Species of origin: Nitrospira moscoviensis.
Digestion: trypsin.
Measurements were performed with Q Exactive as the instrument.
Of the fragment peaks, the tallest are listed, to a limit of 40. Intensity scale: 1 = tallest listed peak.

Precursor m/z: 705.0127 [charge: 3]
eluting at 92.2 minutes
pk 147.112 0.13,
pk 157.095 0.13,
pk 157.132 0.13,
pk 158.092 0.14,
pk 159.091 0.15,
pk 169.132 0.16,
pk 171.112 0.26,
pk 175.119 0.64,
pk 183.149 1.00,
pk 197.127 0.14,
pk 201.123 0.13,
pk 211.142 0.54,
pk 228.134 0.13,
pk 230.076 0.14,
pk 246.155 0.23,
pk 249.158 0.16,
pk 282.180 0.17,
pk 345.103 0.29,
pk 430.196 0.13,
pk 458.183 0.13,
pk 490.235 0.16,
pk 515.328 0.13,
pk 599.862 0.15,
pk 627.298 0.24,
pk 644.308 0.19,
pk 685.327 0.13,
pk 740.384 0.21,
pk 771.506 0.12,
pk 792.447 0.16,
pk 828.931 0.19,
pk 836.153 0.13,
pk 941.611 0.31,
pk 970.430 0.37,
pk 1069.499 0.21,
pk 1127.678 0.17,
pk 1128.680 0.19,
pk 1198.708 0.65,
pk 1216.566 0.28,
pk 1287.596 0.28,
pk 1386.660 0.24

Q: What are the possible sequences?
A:
1. VGIDDGGIVAFVDDLHNSNR: 0.99

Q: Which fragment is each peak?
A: y1+ = 175.119; y4+ = 490.235; y5+ = 627.298; y6+ = 740.384; y8+ = 970.430; y9+ = 1069.499; y10+ = 1216.566; y11+ = 1287.596; y11++ = 644.308; y12+ = 1386.660; b2+ = 157.095; y1-NH3+ = 158.092; y12-NH3++ = 685.327; internal GGI = 228.134; internal DGG = 230.076; internal DDGG = 345.103

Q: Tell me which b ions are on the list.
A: b2.

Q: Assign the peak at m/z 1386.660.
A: That's y12+ at m/z 1386.660, in other words the last 12 residues (VAFVDDLHNSNR), charge 1+.

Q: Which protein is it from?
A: Radical SAM (Modular protein) (NITMOv2_0404, A0A0K2G7C9), residues 253 to 272.